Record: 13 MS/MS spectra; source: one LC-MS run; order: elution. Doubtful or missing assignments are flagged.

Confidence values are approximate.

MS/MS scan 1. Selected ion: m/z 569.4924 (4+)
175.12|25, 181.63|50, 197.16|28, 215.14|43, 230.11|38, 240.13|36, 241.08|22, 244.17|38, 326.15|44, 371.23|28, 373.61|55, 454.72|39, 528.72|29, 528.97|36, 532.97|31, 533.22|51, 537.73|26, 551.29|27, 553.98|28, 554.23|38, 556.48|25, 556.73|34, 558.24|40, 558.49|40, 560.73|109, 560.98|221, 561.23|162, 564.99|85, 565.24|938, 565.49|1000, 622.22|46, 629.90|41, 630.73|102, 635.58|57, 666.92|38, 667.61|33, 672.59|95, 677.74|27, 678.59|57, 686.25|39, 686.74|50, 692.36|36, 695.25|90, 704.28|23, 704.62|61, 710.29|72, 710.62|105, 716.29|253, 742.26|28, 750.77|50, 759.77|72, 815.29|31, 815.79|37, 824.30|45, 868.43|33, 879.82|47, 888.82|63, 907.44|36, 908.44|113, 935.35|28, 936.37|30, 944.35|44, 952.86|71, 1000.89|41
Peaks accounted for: -
Candidate: not identified

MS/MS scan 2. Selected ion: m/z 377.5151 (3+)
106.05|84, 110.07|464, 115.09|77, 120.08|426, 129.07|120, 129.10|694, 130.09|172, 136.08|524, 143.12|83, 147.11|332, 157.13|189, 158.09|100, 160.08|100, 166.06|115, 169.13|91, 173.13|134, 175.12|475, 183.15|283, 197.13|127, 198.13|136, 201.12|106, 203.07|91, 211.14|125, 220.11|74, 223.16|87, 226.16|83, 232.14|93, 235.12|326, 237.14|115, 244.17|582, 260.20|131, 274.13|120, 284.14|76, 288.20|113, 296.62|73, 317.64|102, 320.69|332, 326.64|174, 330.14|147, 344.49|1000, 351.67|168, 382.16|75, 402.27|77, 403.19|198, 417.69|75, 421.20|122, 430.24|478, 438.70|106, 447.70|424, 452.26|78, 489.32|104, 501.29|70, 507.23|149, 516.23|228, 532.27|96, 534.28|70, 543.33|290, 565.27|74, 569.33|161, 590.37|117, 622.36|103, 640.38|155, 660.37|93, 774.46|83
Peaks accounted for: y1 = 175.12; y2 = 232.14; y6^2+ = 326.64; y8^2+ = 447.70; y9^2+ = 516.23; y9^3+ = 344.49; b2 = 237.14; y1-17 = 158.09; y6-18^2+ = 317.64; y7-18^2+ = 382.16; y8-18^2+ = 438.70; y9-18^2+ = 507.23; H immonium = 110.07
Candidate: VHIEIGPDGR + a calcium ion in place of two protons (+37.947 Da) (site open)
Probability: 90%
Not ruled out: none

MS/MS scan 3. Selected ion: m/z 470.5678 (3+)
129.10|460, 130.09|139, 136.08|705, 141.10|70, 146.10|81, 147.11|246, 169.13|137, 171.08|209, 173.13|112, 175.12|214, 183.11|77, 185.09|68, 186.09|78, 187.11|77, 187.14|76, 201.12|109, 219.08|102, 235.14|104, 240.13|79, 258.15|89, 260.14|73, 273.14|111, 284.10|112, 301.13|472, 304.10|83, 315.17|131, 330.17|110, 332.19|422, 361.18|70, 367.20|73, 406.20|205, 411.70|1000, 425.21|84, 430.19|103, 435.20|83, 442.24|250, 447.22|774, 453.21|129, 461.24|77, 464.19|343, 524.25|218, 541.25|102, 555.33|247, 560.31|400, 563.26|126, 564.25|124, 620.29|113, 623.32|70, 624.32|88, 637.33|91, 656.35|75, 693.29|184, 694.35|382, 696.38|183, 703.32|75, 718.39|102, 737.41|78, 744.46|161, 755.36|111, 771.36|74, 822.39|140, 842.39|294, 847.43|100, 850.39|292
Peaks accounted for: y1 = 147.11; y3 = 332.19; y4 = 447.22; y5 = 560.31; y8 = 847.43; b2 = 301.13; b3 = 464.19; b4 = 563.26; b5 = 620.29; b6 = 703.32; b7 = 850.39; y1-18 = 129.10; y1-17 = 130.09; y2-17 = 258.15; y3-17 = 315.17; y4-17 = 430.19; a2 = 273.14; a7 = 822.39; internal-VGT[Dehydrated] = 240.13; Y immonium = 136.08
Candidate: YHYVGT[Dehydrated]FLDGQK
Probability: 85%
Not ruled out: none of these, 15%
Calculated monoisotopic mass: 1408.6775 Da
Explained intensity: 45%
Taxon: Cricetulus griseus

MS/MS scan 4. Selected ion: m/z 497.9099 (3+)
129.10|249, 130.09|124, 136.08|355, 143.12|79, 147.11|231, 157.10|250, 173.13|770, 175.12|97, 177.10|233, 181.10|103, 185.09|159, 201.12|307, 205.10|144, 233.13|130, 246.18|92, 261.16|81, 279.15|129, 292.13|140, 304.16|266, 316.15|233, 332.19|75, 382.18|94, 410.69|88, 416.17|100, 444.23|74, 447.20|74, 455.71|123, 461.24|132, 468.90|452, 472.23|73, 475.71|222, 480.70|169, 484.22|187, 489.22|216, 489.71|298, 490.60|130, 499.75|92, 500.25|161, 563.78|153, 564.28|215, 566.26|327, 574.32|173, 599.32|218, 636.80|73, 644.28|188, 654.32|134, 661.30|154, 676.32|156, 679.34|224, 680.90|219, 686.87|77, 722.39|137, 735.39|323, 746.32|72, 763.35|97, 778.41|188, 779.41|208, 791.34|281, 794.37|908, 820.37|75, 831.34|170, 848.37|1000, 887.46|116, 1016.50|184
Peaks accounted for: y1 = 147.11; y2 = 246.18; y7 = 887.46; y7^2+ = 444.23; y8 = 1016.50; y10^2+ = 654.32; y11^3+ = 468.90; b2 = 185.09; y1-18 = 129.10; y1-17 = 130.09; y6-18 = 722.39; y8-18^2+ = 499.75; y8-17^2+ = 500.25; y9-18^2+ = 563.78; y9-17^2+ = 564.28; a2 = 157.10; Y immonium = 136.08
Candidate: SPYQEFT[Formyl]DHLVK
Probability: 35%
Not ruled out: none of these, 65%

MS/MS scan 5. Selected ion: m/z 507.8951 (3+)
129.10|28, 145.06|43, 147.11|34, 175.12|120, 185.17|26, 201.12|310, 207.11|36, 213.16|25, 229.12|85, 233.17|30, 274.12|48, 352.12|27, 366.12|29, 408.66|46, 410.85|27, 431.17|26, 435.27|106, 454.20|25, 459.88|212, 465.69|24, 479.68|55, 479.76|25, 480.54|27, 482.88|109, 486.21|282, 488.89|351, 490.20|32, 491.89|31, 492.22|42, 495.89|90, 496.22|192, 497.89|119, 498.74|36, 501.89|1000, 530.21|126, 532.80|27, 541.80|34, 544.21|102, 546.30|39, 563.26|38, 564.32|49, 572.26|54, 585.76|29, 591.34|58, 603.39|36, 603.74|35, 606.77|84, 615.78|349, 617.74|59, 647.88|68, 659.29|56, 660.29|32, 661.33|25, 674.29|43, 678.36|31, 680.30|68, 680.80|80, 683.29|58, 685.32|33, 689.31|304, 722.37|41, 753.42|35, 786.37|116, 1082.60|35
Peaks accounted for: y1 = 175.12; y3 = 435.27; y4 = 564.32; y5 = 678.36; y9^2+ = 572.26; y10^2+ = 615.78; y10^3+ = 410.85; y11^2+ = 689.31; y11^3+ = 459.88; y12^3+ = 488.89; b2 = 145.06; y4-18 = 546.30; y5-17 = 661.33; y8-18^2+ = 479.76; y9-18^2+ = 563.26; y10-18^2+ = 606.77; y11-18^2+ = 680.30; y11-17^2+ = 680.80; b3-18 = 274.12; precursor-18^3+ = 501.89
Candidate: GSFSEQGINEFLR and a calcium ion in place of two protons (+37.947 Da), position not fixed by the fragments
Probability: 90%
Not ruled out: none

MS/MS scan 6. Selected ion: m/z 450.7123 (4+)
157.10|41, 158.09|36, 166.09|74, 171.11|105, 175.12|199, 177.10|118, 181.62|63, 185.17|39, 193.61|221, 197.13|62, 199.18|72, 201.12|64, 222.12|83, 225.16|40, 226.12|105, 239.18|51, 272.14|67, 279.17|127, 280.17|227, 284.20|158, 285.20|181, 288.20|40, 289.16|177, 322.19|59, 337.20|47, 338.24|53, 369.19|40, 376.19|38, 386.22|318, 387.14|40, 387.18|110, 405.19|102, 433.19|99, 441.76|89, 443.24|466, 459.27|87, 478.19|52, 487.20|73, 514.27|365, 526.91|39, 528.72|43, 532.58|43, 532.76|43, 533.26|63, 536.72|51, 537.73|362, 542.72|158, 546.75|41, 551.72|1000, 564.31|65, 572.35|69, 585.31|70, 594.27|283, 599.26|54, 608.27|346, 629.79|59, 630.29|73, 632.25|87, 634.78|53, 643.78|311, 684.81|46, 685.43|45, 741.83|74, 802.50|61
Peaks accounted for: y1 = 175.12; y2 = 289.16; y3 = 386.22; y3^2+ = 193.61; y4 = 443.24; y4^2+ = 222.12; y5 = 514.27; y6 = 585.31; y13^2+ = 684.81; y14^2+ = 741.83; y1-17 = 158.09; y2-17 = 272.14; y3-17 = 369.19; a2 = 177.10; internal-AGP = 226.12
Candidate: GFLNSSELSELAAGPNR with a calcium ion in place of two protons (+37.947 Da) (unlocalised)
Probability: 90%
Not ruled out: none
Taxon: Cricetulus griseus

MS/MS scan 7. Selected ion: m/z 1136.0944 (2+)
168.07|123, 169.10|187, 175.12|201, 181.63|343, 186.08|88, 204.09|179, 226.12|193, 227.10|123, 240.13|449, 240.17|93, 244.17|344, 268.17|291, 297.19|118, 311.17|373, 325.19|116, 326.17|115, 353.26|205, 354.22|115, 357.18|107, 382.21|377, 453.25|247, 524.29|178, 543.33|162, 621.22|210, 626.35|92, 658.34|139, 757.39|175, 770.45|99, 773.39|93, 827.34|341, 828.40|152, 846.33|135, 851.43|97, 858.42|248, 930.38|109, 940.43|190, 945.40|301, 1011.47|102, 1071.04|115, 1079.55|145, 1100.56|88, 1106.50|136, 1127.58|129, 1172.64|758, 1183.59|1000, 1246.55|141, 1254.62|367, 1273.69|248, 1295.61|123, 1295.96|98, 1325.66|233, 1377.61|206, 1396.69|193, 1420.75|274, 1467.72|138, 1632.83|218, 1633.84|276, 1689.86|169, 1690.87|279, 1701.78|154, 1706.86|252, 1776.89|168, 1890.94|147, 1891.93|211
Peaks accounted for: y5 = 543.33; y7 = 770.45; y11 = 1172.64; y12 = 1273.69; y13 = 1420.75; y15 = 1632.83; y16 = 1689.86; y17 = 1776.89; y18 = 1890.94; y21^2+ = 1079.55; b3 = 268.17; b9 = 851.43; y21-17^2+ = 1071.04; a3 = 240.17; precursor-17^2+ = 1127.58; internal-PGIN = 382.21; y15 13C = 1633.84; y16 13C = 1690.87; y18 13C = 1891.93
Candidate: LPGINSGPDFTPSFANLGRPTL
Probability: 99%
Not ruled out: none
Calculated monoisotopic mass: 2270.1695 Da
Explained intensity: 32%

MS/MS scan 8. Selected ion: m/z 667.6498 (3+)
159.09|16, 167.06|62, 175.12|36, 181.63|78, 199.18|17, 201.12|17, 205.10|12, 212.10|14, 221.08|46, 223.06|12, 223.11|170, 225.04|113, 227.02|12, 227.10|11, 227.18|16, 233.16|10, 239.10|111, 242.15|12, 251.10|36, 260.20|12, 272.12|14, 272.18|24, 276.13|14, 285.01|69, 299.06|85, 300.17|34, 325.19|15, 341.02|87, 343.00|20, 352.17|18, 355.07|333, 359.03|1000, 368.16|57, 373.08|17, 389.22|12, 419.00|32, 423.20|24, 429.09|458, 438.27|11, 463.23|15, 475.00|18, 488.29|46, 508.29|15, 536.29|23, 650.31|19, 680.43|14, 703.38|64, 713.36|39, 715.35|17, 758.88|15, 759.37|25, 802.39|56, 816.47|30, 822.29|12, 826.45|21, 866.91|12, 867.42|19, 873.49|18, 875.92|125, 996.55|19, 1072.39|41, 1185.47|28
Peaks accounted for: y2 = 260.20; y4 = 488.29; y6 = 703.38; y7 = 816.47; y12^2+ = 715.35; y13^2+ = 758.88; y14^2+ = 802.39; y15^2+ = 875.92; b2 = 251.10; b9 = 1072.39; b10 = 1185.47; y15-18^2+ = 866.91; a2 = 223.11; y13^2+ 13C = 759.37; y15-18^2+ 13C = 867.42
Candidate: SYFSSFTDDIISQPMLK, carrying a sodium ion in place of a proton (+21.982 Da) at an undetermined site
Probability: 90%
Not ruled out: none

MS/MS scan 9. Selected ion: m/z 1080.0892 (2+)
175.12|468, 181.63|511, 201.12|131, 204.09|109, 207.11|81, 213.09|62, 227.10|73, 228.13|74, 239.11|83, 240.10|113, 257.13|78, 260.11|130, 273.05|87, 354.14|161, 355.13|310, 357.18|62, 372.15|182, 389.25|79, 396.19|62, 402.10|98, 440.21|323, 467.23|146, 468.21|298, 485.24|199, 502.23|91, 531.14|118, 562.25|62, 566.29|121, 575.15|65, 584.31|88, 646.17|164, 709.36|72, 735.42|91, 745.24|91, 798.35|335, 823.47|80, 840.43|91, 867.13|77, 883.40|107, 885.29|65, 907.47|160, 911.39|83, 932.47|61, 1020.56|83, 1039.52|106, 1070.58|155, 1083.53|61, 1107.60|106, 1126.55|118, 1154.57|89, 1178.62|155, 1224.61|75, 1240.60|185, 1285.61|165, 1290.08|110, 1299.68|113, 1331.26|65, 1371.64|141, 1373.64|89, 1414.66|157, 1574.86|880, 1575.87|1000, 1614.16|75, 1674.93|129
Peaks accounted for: y7 = 735.42; y9 = 907.47; y10 = 1020.56; y11 = 1107.60; y12 = 1178.62; y16 = 1574.86; b2 = 257.13; b3 = 372.15; b4 = 485.24; b5 = 584.31; b2-18 = 239.11; b2-17 = 240.10; b3-18 = 354.14; b3-17 = 355.13; b4-18 = 467.23; b4-17 = 468.21; b5-18 = 566.29; precursor-18^2+ = 1070.58; internal-QDI = 357.18; y16 13C = 1575.87
Candidate: QQDIVPSLVASIGDTSSSLLK as its M+1 isotope
Probability: 90%
Not ruled out: none
Calculated monoisotopic mass: 2157.1529 Da
Explained intensity: 45%

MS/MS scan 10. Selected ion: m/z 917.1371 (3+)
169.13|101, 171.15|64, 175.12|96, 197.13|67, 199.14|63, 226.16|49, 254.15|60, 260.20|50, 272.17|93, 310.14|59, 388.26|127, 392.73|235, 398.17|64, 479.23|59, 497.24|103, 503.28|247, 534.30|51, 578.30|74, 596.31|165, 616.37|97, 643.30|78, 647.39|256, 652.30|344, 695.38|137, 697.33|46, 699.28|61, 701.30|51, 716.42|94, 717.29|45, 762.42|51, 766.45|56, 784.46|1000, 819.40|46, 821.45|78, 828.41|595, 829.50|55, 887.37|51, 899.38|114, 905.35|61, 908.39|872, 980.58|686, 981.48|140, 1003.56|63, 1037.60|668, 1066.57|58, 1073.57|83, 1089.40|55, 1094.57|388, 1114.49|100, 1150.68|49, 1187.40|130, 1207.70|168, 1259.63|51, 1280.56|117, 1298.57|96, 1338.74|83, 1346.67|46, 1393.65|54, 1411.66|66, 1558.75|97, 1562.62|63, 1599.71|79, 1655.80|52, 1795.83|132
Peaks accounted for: y2 = 260.20; y4 = 388.26; y5 = 503.28; y6 = 616.37; y8 = 784.46; y8^2+ = 392.73; y10 = 980.58; y11 = 1037.60; y12 = 1150.68; y13 = 1207.70; y14 = 1338.74; b2 = 199.14; b5 = 596.31; b6 = 695.38; b10 = 1114.49; b12 = 1298.57; b13 = 1411.66; b15 = 1599.71; b5-18 = 578.30; b12-18 = 1280.56; b13-18 = 1393.65; a2 = 171.15; internal-PV-28 = 169.13; internal-PV = 197.13; internal-GPV = 254.15; internal-SYF = 398.17; internal-VSYF = 497.24
Candidate: VVSYFVSGC[Carbamidomethyl]DPSIMGIGPVPAIN[Deamidated]GALK
Probability: 99%
Not ruled out: none
Calculated monoisotopic mass: 2748.3867 Da
Explained intensity: 51%

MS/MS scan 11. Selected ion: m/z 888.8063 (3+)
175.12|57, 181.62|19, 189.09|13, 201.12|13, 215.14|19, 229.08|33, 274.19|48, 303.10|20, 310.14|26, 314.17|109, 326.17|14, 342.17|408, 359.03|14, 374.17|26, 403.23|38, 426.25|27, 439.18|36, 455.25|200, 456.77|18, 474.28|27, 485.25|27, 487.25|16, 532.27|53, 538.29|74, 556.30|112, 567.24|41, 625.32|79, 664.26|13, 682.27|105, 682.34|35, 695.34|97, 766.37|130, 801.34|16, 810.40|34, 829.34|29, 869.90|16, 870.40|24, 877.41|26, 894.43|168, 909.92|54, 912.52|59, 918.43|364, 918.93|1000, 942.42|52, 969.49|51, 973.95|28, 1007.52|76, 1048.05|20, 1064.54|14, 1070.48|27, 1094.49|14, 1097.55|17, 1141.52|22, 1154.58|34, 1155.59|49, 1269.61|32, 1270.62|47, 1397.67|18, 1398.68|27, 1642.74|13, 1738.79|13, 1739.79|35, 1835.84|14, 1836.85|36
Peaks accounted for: y1 = 175.12; y2 = 274.19; y3 = 403.23; y4 = 474.28; b14-17^2+ = 810.40
Candidate: QLMQDRDHLSQKVGALEQLAEVR
Probability: 20%
Not ruled out: ISQQLPEFVPLDYSIPVEIPVMK and a sodium ion in place of a proton (+21.982 Da), position not fixed by the fragments, 15%; none of these, 65%

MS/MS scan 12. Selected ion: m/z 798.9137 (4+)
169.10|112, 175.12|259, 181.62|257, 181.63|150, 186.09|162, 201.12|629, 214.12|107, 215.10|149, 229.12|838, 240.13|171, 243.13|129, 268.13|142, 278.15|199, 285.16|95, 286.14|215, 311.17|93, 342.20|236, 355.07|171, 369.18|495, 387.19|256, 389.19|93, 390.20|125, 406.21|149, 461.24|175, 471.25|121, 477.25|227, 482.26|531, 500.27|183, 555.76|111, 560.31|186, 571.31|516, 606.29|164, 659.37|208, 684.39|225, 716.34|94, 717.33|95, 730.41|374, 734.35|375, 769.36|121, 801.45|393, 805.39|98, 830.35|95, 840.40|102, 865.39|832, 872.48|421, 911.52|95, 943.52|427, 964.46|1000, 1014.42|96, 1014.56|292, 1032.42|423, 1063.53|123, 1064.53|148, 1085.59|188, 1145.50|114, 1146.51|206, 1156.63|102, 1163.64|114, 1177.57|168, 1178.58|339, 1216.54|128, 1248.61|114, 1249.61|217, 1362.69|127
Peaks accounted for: b2 = 229.12; b3 = 342.20; b4 = 471.25; b7 = 830.35; b9 = 1032.42; b10 = 1145.50; b11 = 1216.54; a2 = 201.12; internal-ANV = 285.16; b10 13C = 1146.51
Candidate: DLLEEDDMALANVVMQEAQMKIISQVQK as its M+3 isotope
Probability: 30%
Not ruled out: none of these, 70%

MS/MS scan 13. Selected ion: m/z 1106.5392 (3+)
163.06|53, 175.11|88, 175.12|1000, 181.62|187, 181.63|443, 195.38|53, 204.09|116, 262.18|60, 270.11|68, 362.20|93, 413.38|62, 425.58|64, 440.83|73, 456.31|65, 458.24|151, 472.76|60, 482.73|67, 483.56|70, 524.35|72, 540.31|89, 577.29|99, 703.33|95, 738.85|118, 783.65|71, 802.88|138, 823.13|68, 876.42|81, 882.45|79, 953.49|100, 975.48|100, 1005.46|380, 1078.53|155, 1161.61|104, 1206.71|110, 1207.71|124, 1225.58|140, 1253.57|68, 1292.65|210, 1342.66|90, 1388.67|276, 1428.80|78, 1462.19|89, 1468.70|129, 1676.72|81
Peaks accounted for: y1 = 175.12; y4 = 458.24; y8 = 876.42; y10 = 1078.53; y11 = 1225.58; y14 = 1468.70
Candidate: SPEDTLNYPQLFAAGMLSGVFTTGIM[Oxidation]TPGER as its M+1 isotope
Probability: 60%
Not ruled out: none of these, 40%

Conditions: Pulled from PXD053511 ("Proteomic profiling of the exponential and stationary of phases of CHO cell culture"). Sample: Cricetulus griseus. Cells treated briefly with cycloheximide, pelleted, RIPA lysis with sonication, semi-automated SP3 tryptic digestion; nano-LC C18 (50 cm PepMap) 140 min gradient, Orbitrap Eclipse positive-mode DDA with HCD, Orbitrap MS2. Sample details: strain: CHO-K1GS (non-antibody producing); material: cell pellet; medium: CD FortiCHO with 4 mM L-glutamine; treatment: cycloheximide before harvest; dose: 100 µg/ml for 5 min; time: 96 h (exponential phase). Enzyme used for proteolysis: trypsin. The peptide ions were fragmented by HCD; the mass spectrometer was Orbitrap Eclipse.